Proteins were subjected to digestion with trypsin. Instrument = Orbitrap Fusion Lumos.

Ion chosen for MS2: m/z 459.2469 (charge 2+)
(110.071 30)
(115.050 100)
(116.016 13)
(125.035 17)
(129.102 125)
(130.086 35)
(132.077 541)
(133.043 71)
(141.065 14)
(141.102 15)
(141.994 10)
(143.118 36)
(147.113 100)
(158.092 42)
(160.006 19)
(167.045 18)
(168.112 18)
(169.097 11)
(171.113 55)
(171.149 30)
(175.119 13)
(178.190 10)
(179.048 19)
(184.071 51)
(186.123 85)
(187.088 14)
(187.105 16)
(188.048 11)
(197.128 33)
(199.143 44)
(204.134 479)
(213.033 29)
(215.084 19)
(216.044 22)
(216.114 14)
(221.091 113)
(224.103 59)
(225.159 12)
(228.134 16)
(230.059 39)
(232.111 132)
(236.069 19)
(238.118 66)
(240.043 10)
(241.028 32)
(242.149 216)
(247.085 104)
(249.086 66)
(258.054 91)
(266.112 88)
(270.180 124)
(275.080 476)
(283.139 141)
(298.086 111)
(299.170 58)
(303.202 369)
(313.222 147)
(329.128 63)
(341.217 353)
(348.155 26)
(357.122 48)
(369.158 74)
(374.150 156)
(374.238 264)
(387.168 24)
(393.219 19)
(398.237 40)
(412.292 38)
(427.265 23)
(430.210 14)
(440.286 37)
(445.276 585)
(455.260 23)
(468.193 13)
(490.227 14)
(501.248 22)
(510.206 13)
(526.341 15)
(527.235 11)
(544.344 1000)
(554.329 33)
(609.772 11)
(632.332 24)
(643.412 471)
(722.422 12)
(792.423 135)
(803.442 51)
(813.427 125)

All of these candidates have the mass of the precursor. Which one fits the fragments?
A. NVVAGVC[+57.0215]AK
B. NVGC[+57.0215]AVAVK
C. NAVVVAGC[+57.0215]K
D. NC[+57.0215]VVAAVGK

Which one? D, NC[+57.0215]VVAAVGK.

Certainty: almost certain, 99%
Fragment matches: {"129.102": "y1-H2O", "130.086": "y1-NH3", "133.043": "imm. C(cam)", "143.118": "int VA-CO", "147.113": "y1", "171.113": "int VA", "171.149": "int VV-CO", "186.123": "y2-H2O", "187.105": "y2-NH3", "199.143": "int VV", "204.134": "y2", "228.134": "int AVG", "242.149": "int VAA", "247.085": "a2", "258.054": "b2-NH3", "270.180": "int VVA", "275.080": "b2", "299.170": "int AAVG", "303.202": "y3", "341.217": "int VVAA", "357.122": "b3-NH3", "374.150": "b3", "374.238": "y4", "430.210": "int C[+57.0215]VVA", "445.276": "y5", "544.344": "y6", "643.412": "y7", "803.442": "y8"}